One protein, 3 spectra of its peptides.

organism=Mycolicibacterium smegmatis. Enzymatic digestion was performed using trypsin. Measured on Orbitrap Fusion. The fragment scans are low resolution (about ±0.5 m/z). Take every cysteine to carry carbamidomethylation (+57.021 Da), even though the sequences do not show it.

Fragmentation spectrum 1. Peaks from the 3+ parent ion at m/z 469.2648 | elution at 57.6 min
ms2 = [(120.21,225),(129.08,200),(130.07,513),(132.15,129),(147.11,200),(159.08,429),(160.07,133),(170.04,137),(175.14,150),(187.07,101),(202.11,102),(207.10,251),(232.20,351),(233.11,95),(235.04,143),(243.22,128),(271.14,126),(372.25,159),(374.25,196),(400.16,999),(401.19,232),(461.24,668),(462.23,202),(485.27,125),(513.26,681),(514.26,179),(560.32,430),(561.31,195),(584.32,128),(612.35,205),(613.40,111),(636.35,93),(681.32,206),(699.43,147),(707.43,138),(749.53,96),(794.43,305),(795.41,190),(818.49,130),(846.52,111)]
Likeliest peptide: RNEIVSFVSGGLK
Estimated confidence: very high
Assignments: 400.16 -> b3, 513.26 -> b4, 461.24 -> y5, 130.07 -> y1-NH3, 560.32 -> y6, 159.08 -> y3 2+, 794.43 -> y8, 401.19 -> b3 M+1, 120.21 -> imm(F), 681.32 -> b6-H2O, 612.35 -> b5, 462.23 -> y5 M+1, 147.11 -> y1, 129.08 -> a1 or y1-H2O, 374.25 -> y4, 561.31 -> y6 M+1, 795.41 -> y8 M+1, 514.26 -> b4 M+1, 372.25 -> a3, 699.43 -> b6, 707.43 -> y7, 584.32 -> a5, 243.22 -> a2 or y2-NH3, 271.14 -> b2, 485.27 -> a4, 846.52 -> b7

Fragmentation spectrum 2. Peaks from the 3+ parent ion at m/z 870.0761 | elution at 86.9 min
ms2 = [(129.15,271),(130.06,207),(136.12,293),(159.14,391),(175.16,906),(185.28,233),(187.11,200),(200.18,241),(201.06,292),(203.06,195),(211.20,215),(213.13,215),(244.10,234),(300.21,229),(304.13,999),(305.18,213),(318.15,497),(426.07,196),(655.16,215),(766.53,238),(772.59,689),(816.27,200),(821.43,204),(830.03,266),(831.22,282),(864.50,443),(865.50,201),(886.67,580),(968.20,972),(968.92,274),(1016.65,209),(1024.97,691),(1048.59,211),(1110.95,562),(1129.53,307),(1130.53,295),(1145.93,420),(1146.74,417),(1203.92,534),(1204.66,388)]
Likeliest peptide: MADAGDIYLDAYKGWYSIRDER
Estimated confidence: very high
Assignments: 304.13 -> y2, 968.20 -> y15 2+, 175.16 -> y1, 1024.97 -> y16 2+, 772.59 -> y12 2+, 886.67 -> y14 2+, 1110.95 -> y18 2+, 1203.92 -> y20 2+, 318.15 -> b3, 864.50 -> precursor-H2O 3+, 1145.93 -> y19 2+, 159.14 -> imm(W), 136.12 -> imm(Y), 830.03 -> y13 2+, 300.21 -> b3-H2O, 203.06 -> b2

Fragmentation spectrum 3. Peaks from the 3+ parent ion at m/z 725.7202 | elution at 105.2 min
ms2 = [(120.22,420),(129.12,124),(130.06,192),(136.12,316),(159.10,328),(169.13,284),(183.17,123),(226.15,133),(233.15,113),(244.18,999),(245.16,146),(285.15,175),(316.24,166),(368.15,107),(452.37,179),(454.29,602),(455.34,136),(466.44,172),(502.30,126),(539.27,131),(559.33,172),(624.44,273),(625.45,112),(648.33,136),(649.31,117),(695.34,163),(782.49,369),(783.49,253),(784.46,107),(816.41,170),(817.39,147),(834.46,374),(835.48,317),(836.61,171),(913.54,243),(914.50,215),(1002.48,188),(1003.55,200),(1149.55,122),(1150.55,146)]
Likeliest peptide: FHTVYWPAFLMSAGLPLPK
Estimated confidence: very high
Assignments: 244.18 -> y2, 454.29 -> y4, 120.22 -> imm(F), 834.46 -> b6, 782.49 -> y8, 159.10 -> imm(W), 136.12 -> imm(Y), 624.44 -> y6, 913.54 -> y9, 130.06 -> y1-NH3, 1002.48 -> b8, 285.15 -> b2, 466.44 -> b7 2+, 816.41 -> b6-H2O, 695.34 -> y7, 455.34 -> y4 M+1, 648.33 -> b5, 226.15 -> y2-H2O, 129.12 -> y1-H2O, 1149.55 -> b9, 625.45 -> y6 M+1, 368.15 -> b3-H2O

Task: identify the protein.
Methionine--tRNA ligase (metG, I7FSA8).

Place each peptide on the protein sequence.
MADAGDIYLDAYKGWYSIRDER (111-132), RNEIVSFVSGGLK (192-204), FHTVYWPAFLMSAGLPLPK (269-287).

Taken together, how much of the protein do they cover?
10%, that is 54 of 515 residues.